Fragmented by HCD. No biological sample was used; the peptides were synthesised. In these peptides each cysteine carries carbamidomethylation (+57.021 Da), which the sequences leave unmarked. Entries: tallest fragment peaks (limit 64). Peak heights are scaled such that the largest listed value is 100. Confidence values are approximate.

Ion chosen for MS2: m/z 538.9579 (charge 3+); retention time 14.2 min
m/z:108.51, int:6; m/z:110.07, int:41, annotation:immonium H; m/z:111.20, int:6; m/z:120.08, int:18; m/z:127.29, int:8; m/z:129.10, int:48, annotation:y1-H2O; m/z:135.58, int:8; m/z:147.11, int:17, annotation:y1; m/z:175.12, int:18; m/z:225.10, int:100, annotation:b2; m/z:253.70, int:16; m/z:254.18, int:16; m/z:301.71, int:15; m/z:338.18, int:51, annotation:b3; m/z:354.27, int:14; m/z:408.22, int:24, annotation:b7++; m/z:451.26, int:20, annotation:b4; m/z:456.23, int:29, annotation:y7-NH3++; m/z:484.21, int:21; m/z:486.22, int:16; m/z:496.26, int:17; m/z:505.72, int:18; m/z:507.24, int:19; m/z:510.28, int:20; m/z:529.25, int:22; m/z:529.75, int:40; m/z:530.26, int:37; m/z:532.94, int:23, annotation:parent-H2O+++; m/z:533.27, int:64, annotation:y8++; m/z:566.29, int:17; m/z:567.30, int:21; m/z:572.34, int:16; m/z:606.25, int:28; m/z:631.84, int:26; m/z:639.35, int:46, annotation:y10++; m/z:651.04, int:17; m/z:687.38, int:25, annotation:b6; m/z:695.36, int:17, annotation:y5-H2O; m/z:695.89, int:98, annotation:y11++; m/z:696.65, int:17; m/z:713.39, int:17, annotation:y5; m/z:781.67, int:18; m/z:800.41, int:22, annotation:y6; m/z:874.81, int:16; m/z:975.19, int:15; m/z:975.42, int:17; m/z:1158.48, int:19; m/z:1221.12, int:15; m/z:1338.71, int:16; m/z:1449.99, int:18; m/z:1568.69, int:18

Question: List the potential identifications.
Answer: SHLLVHQSSHWRK
Conf.: 99%

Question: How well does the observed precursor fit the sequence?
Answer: Calculated m/z 538.9586 implies an error of -1.3 ppm.